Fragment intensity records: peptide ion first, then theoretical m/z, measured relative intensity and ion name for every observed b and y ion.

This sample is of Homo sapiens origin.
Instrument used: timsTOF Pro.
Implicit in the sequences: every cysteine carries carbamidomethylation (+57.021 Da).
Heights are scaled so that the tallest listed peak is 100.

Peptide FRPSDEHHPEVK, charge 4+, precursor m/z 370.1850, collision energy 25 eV
246.181	65	y2
304.177	65	b2
305.171	48	y5++
366.669	63	b6++
375.224	33	y3
435.199	46	b7++
438.222	100	y7++
472.277	55	y4
488.262	55	b4
503.728	96	b8++
603.289	64	b5
609.336	66	y5
732.331	41	b6
746.394	22	y6
869.390	82	b7

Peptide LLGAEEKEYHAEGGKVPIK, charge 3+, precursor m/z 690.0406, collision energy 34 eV
284.197	50	b3
357.250	100	y3
449.771	50	y9++
456.318	42	y4
484.277	11	b5
518.301	66	y10++
585.793	81	b10++
599.833	66	y11++
613.319	37	b6
621.312	31	b11++
641.434	26	y6
664.354	23	y12++
685.833	24	b12++
698.456	21	y7
714.344	46	b13++
728.401	10	y13++
792.923	39	y14++
827.499	23	y8
856.436	59	b16++
857.444	52	y15++
870.457	22	b8
892.963	23	y16++
898.536	26	y9
904.963	61	b17++
921.473	96	y17++
961.505	25	b18++
978.015	49	y18++
1035.595	22	y10
1327.700	10	y12

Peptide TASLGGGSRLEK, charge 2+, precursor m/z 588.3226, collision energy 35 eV
260.124	100	b3
430.230	36	b5
689.394	27	y6
746.416	52	y7
787.406	27	b9
803.437	42	y8
916.521	52	y9
1003.553	31	y10

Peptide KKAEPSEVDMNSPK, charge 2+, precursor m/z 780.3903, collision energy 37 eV
244.166	28	y2
257.197	60	b2
328.234	26	b3
331.198	47	y3
457.277	100	b4
576.281	20	y5
691.308	35	y6
770.404	19	b7
790.376	8	y7
919.419	7	y8
984.500	32	b9
1006.451	31	y9
1103.504	54	y10
1115.540	21	b10
1229.583	14	b11
1232.546	35	y11
1303.583	23	y12
1316.615	8	b12